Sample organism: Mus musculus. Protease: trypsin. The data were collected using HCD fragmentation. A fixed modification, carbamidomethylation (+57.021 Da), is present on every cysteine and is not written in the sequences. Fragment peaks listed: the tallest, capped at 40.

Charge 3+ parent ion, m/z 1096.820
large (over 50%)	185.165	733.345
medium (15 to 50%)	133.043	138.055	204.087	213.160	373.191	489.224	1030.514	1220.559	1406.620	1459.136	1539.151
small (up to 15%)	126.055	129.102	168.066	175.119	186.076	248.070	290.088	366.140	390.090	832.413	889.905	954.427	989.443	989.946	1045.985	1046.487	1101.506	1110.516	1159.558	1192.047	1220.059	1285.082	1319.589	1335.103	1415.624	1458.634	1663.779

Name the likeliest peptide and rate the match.
VICSCTEGYQLAEDQKSCEPTVPFPCGR
Probability correct: 99%

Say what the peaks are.
ion	m/z
y_1	175.119
y_4	489.224
y_6	733.345
y_7	832.413
y_9	1030.514
y_10	1159.558
y_11	1319.589
y_12	1406.620
y_17++	989.443
y_18++	1045.985
y_21++	1220.059
y_23++	1335.103
y_25++	1458.634
b_2	213.160
b_3	373.191
y_19-NH3++	1101.506
a_2	185.165
internal CS	248.070
Imm-C(cam)	133.043
y_17++ isotope	989.946
y_18++ isotope	1046.487
y_21++ isotope	1220.559
y_25++ isotope	1459.136

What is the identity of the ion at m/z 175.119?
The peak at m/z 175.119 is the ion y_1, which here means the last residue (R), charge 1+.